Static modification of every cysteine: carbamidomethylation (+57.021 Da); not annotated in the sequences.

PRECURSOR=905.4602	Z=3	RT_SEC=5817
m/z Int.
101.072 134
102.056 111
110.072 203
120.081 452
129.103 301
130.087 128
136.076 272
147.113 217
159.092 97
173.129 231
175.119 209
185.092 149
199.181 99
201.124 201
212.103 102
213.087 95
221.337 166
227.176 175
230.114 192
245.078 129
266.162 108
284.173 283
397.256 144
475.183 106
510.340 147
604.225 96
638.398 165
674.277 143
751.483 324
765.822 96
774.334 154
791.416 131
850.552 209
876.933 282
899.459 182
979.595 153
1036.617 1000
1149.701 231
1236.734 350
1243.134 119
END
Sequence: QTFDEADKNGDGSLSIGEVLQLLHK
Match confidence: very high, 99%
Lower-ranked matches: -
Mods: none; Chemical formula: C117H188N32O42; Theoretical neutral mass: 2713.3559 Da; Mass error: +1.1 ppm; Bonds covered: 12 of 24; Source protein: 1-phosphatidylinositol 4,5-bisphosphate phosphodiesterase eta-2 (PLCH2, O75038); Organism: Homo sapiens; Order not shown by the fragments: Q1-T2, F3-L14
Fragment annotation: 101.072 a1, 102.056 immonium E, 110.072 immonium H, 120.081 immonium F, 129.103 y1-H2O, 130.087 y1-NH3, 147.113 y1, 173.129 int SL-CO, 199.181 int LL-CO, 201.124 int SL, 212.103 b2-H2O, 213.087 b2-NH3, 227.176 int LL, 230.114 b2, 245.078 int DE, 266.162 y2-H2O, 284.173 y2, 397.256 y3, 475.183 b4-NH3, 510.340 y4, 604.225 b5-NH3, 638.398 y5, 674.277 b6-H2O, 751.483 y6, 774.334 b15-H2O++, 850.552 y7, 899.459 prec-H2O+++, 979.595 y8, 1036.617 y9, 1149.701 y10, 1236.734 y11, 1243.134 y23++

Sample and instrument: The sample analysed here came from Homo sapiens. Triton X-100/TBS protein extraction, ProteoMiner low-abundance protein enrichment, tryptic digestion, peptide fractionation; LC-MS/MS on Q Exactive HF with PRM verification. Recorded for this sample: material: bladder tissue; method: LC-MS/MS, Q Exactive HF. The protein sample was treated with trypsin for digestion. Ion dissociation was performed by HCD.